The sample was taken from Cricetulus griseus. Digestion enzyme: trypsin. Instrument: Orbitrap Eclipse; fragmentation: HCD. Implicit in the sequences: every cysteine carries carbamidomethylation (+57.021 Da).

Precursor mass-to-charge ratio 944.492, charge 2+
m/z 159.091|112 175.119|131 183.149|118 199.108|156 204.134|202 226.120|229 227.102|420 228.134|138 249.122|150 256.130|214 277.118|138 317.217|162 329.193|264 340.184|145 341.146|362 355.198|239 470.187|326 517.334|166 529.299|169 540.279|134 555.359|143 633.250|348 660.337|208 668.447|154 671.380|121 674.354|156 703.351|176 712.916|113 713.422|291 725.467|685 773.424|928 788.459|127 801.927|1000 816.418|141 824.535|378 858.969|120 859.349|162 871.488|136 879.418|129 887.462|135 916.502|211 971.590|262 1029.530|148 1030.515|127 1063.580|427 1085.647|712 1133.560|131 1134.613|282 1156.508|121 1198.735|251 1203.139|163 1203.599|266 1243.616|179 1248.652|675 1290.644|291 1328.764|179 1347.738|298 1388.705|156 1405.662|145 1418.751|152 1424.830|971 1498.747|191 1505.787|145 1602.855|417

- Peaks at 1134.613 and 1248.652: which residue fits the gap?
  The residue mass of asparagine (N) is 114.043, which matches the gap of 114.039.

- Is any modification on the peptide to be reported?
  The answer is no.

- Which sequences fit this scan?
  GDIPSAVNAFQEAASLLGK
Match confidence: 99%

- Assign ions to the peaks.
  801.93 = y16++; 1248.65 = y12+; 1063.58 = y10+; 1602.86 = y16+; 1347.74 = y13+; 1134.61 = y11+; 355.20 = internal PSAV; 256.13 = internal PSA; 916.50 = y9+; 204.13 = y2+; 517.33 = y5+; 317.22 = y3+; 674.35 = y13++; 1418.75 = y14+; 1505.79 = y15+; 540.28 = internal PSAVNA; 788.46 = y8+